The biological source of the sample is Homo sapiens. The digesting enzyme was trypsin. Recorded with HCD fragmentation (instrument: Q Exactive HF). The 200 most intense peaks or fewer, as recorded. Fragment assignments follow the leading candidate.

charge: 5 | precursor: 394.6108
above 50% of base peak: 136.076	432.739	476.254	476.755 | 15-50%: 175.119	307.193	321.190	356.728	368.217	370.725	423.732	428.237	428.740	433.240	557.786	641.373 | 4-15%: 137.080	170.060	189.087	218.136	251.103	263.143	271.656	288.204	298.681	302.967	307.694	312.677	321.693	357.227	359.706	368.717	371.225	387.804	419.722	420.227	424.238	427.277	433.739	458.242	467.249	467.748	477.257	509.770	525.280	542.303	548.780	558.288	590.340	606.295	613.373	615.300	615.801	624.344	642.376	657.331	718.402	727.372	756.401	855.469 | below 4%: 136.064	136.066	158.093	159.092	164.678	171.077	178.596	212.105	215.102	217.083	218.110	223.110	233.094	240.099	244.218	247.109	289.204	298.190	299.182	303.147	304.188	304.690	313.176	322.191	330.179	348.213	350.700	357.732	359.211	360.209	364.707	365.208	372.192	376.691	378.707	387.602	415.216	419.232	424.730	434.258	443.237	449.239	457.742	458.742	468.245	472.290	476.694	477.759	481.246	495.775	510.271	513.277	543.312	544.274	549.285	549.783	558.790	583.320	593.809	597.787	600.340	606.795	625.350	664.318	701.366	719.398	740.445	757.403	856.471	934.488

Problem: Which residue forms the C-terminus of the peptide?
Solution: It is arginine (R).

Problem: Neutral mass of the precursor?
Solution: That works out to 1968.018 Da: (m/z − 1.00728) × 5.

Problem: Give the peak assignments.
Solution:
m/z 175.12: y1
m/z 288.20: y2
m/z 304.19: y4^2+
m/z 368.22: y5^2+
m/z 432.74: y6^2+
m/z 476.25: y7^2+
m/z 557.79: y8^2+
m/z 372.19: y8^3+
m/z 615.30: y9^2+
m/z 542.30: b5
m/z 271.66: b5^2+
m/z 641.37: b6
m/z 321.19: b6^2+
m/z 740.45: b7
m/z 370.73: b7^2+
m/z 855.47: b8
m/z 428.24: b8^2+
m/z 509.77: b9^2+
m/z 158.09: y1-NH3
m/z 427.28: y3-NH3
m/z 590.34: y4-NH3
m/z 718.40: y5-NH3
m/z 359.71: y5-NH3^2+
m/z 423.73: y6-H2O^2+
m/z 467.25: y7-H2O^2+
m/z 548.78: y8-H2O^2+
m/z 606.30: y9-H2O^2+
m/z 525.28: b5-NH3
m/z 263.14: b5-NH3^2+
m/z 624.34: b6-NH3
m/z 312.68: b6-NH3^2+
m/z 419.23: b8-H2O^2+
m/z 419.72: b8-NH3^2+
m/z 189.09: internal SE-CO
m/z 215.10: internal VD
m/z 217.08: internal SE
m/z 223.11: internal YS-CO
m/z 233.09: internal YS-H2O
m/z 251.10: internal YS
m/z 136.08: imm. Y
m/z 137.08: imm. Y isotope
m/z 289.20: y2 isotope
m/z 304.69: y4^2+ isotope
m/z 313.18: b6-NH3^2+ isotope
m/z 321.69: b6^2+ isotope
m/z 322.19: b6^2+ 2nd isotope
m/z 360.21: y5-NH3^2+ isotope
m/z 368.72: y5^2+ isotope
m/z 371.23: b7^2+ isotope
m/z 420.23: b8-NH3^2+ isotope
m/z 424.24: y6-H2O^2+ isotope
m/z 428.74: b8^2+ isotope
m/z 433.24: y6^2+ isotope
m/z 433.74: y6^2+ 2nd isotope
m/z 467.75: y7-H2O^2+ isotope
m/z 468.25: y7-H2O^2+ 2nd isotope
m/z 476.76: y7^2+ isotope
m/z 477.26: y7^2+ 2nd isotope
m/z 477.76: y7^2+ 3rd isotope
m/z 510.27: b9^2+ isotope
m/z 543.31: b5 isotope
m/z 549.29: y8-H2O^2+ isotope
m/z 549.78: y8-H2O^2+ 2nd isotope
m/z 558.29: y8^2+ isotope
m/z 558.79: y8^2+ 2nd isotope
m/z 606.80: y9-H2O^2+ isotope
m/z 615.80: y9^2+ isotope
m/z 625.35: b6-NH3 isotope
m/z 642.38: b6 isotope
m/z 856.47: b8 isotope

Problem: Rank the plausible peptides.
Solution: KARGEVVDYSEQYRIR
Probability: 99%
Also possible: nothing close

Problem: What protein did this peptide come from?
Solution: Histone acetyltransferase KAT6A (KAT6A, Q92794), residues 425 to 440.